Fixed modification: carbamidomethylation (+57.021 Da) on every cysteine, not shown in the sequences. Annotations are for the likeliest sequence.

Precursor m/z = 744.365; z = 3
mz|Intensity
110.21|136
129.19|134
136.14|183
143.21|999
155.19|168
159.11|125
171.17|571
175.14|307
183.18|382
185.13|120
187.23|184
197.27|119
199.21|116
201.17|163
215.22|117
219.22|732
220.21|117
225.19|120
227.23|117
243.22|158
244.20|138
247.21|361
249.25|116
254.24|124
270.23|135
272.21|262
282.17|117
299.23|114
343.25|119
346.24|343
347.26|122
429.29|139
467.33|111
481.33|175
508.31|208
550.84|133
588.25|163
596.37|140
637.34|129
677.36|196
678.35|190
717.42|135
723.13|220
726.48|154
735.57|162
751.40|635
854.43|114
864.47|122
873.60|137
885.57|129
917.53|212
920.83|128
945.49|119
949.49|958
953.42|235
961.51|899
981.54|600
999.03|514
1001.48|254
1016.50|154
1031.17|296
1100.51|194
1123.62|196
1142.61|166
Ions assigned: 143.21 is a2 | 171.17 is b2 | 175.14 is y1 | 270.23 is b3 | 299.23 is a4 | 343.25 is y3-H2O | 481.33 is y8^2+ | 508.31 is y4 | 637.34 is y5 | 751.40 is y6 | 864.47 is y7 | 917.53 is y15^2+ | 961.51 is y8 | 981.54 is y17^2+ | 1031.17 is y18^2+ | 1123.62 is b11
Interpretation: GIVGAVRPDEEM[Oxidation]PINEFGER
Confidence: very high
Not ruled out: none
Modifications: oxidation on M12
Intensity explained: 37%
Cleavages seen: 10 of 19
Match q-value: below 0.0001
From protein: DNA-directed RNA polymerase (SPN3US_0034, G5DEC7)
Species: Salmonella phage
Neutral mass: 2230.073 Da
Order not shown by the fragments: G1-I2, G4-A5, V6-E11, F17-E19

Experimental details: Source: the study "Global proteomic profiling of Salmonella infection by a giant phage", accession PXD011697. The biological source of the sample is Salmonella phage SPN3US. Recorded for this sample: material: cells; medium: M9CA medium with glucose. Proteolytic enzyme: trypsin. Tandem mass spectra were obtained on Orbitrap Fusion Lumos. Fragment masses are of low resolution, good to about 0.5 m/z.